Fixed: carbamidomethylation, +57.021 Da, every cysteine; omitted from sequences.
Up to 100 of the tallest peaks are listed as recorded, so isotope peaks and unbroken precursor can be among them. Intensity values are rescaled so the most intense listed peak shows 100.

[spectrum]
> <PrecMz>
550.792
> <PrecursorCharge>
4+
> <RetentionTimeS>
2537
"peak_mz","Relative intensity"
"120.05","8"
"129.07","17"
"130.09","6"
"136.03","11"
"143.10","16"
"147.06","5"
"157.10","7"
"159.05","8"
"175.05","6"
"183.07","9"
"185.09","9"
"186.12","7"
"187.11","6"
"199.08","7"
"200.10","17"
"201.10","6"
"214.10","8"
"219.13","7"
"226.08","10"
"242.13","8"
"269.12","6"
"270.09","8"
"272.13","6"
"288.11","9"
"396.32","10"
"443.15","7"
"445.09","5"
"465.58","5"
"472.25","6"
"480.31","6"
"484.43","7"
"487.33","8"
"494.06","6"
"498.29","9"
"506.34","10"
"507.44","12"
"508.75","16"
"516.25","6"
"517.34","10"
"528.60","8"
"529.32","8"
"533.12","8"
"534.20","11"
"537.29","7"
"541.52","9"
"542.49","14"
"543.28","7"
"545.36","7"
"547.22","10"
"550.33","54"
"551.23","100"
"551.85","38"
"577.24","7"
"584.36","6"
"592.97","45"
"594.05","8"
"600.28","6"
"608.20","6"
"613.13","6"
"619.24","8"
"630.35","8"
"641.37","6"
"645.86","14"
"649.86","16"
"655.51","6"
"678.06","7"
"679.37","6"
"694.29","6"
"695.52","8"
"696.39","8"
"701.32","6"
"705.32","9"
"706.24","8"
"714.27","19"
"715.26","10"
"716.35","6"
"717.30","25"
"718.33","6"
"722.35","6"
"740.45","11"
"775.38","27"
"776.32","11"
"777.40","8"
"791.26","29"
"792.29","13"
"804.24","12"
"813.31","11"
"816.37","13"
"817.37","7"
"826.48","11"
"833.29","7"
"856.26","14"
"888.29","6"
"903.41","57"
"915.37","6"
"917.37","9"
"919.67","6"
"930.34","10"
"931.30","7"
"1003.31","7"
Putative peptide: KLTYAPERPQPQPFAEAEK [high, 98%]
Calculated monoisotopic mass: 2199.1324 Da | Bond coverage: 9 of 18 | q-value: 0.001 | Measured neutral mass: 2199.139 Da | Residues the ladder does not order: K1-L2, T3-Y4, P6-Q10, A15-E18
Annotation: 147.06 is y(1), 547.22 is y(5), 694.29 is y(6), 791.26 is y(7), 508.75 is y(9) 2+, 242.13 is b(2), 506.34 is b(4), 577.24 is b(5), 592.97 is b(10) 2+, 641.37 is b(11) 2+, 120.05 is F immonium, 136.03 is Y immonium, 792.29 is y(7) isotope

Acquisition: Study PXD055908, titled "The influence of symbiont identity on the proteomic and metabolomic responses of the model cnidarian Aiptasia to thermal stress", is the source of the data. Sample from Exaiptasia diaphana. The protease here was trypsin. Precursors were fragmented using HCD; instrument: Orbitrap Fusion Lumos. The fragment scans are low resolution (about ±0.5 m/z).